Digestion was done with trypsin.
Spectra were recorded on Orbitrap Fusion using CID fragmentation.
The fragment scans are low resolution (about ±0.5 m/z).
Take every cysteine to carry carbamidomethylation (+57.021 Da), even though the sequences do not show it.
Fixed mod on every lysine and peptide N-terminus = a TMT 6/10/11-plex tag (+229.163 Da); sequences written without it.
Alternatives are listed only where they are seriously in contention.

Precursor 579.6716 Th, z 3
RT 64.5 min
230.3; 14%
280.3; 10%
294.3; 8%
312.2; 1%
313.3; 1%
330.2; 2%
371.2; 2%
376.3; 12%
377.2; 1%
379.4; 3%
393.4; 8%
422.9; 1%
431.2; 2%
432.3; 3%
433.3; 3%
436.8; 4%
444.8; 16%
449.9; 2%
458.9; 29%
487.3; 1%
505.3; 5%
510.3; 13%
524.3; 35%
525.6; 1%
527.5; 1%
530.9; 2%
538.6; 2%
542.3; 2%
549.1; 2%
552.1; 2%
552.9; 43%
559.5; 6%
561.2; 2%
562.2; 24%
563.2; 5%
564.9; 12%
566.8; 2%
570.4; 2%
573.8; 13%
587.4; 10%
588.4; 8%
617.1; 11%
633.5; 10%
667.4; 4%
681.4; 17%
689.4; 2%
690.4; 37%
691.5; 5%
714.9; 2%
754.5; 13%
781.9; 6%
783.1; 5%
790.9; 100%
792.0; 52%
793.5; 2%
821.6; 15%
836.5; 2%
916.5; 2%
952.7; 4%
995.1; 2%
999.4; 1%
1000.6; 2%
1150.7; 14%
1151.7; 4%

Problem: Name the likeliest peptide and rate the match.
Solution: KPTMMGAGEK - confident, 99%

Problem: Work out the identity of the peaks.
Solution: {"294.3": "b1++", "376.3": "y1", "377.2": "y1 M+1", "393.4": "b3++", "458.9": "b4++", "505.3": "y2", "524.3": "b5++", "552.9": "b6++", "559.5": "a1", "562.2": "y3", "563.2": "y3 M+1", "573.8": "precursor-H2O+++", "587.4": "b1", "617.1": "b8++", "633.5": "y4", "667.4": "b2-NH3", "681.4": "b9++", "690.4": "y5", "691.5": "y5 M+1", "821.6": "y6", "952.7": "y7", "1150.7": "y9", "1151.7": "y9 M+1"}

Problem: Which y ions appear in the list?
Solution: y1, y2, y3, y4, y5, y6, y7 and y9.

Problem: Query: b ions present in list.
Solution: b1, b3, b4, b5, b6, b8 and b9.

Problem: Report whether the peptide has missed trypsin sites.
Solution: No missed cleavages.